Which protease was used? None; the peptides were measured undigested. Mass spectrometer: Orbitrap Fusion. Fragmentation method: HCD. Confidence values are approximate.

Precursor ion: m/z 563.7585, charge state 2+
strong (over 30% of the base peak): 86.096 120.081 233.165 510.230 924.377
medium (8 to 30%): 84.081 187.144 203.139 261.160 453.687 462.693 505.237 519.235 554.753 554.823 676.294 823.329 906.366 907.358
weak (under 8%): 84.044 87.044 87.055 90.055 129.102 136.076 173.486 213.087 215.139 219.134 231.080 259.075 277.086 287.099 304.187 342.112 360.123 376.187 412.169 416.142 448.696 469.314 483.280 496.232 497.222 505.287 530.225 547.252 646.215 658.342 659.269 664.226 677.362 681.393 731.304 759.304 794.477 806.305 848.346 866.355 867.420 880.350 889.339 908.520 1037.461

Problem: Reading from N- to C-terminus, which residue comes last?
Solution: Alanine, written A.

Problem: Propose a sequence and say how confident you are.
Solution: FLDGNEM(ox)TLA
Reliability: 99%
Close rivals: -

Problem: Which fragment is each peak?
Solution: 90.06 -> y1, 203.14 -> y2, 304.19 -> y3, 866.36 -> y8, 261.16 -> b2, 376.19 -> b3, 547.25 -> b5, 676.29 -> b6, 823.33 -> b7, 924.38 -> b8, 1037.46 -> b9, 848.35 -> y8-H2O, 530.23 -> b5-NH3, 659.27 -> b6-NH3, 806.31 -> b7-NH3, 906.37 -> b8-H2O, 907.36 -> b8-NH3, 233.17 -> a2, 554.75 -> precursor-H2O²⁺, 187.14 -> int TL-CO, 215.14 -> int TL, 259.08 -> int EM(ox)-H2O, 277.09 -> int EM(ox), 287.10 -> int DGN, 416.14 -> int DGNE, 84.04 -> imm(E-H2O), 86.10 -> imm(L/I), 87.06 -> imm(N), 120.08 -> imm(F)

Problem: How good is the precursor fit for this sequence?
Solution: Calculated m/z: 563.7579; error: +1.1 ppm.